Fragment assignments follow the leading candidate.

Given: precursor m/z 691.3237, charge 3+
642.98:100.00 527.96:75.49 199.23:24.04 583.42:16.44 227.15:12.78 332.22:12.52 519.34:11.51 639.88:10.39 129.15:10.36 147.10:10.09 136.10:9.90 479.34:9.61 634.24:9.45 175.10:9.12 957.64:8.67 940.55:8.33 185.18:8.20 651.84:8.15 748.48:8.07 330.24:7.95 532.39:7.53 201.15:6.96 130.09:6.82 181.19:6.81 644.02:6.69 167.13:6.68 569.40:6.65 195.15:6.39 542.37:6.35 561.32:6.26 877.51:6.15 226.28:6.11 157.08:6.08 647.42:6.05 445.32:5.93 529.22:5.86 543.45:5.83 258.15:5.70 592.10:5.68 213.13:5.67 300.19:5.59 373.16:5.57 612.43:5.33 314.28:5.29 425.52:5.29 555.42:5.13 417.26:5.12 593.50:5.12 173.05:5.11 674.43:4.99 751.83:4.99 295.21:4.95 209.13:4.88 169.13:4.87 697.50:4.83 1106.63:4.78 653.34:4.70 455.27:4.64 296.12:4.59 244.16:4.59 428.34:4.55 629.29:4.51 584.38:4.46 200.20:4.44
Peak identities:
mz,ion
129.15,y1-H2O
136.10,imm. Y
147.10,y1
199.23,a2
227.15,b2
258.15,y2-NH3
314.28,b3
332.22,y3
445.32,y4
532.39,y5
642.98,b17^3
647.42,y6
748.48,y7
877.51,y8
1106.63,y10
Proposed sequence: LLSPYS[+79.9663]PQTQETDSIGQK [0.60]; else LLS[+79.9663]PYSPQTQETDSIGQK [0.30]; else LLSPYSPQT[+79.9663]QETDSIGQK [0.05]
Protein: Disco-interacting protein 2 homolog B (Dip2b, Q3UH60) | Location: 48-65

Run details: The sample under study is from Mus musculus. Analysis was carried out on Orbitrap Fusion Lumos. Fragments were measured at unit resolution, so match them within 0.5 m/z.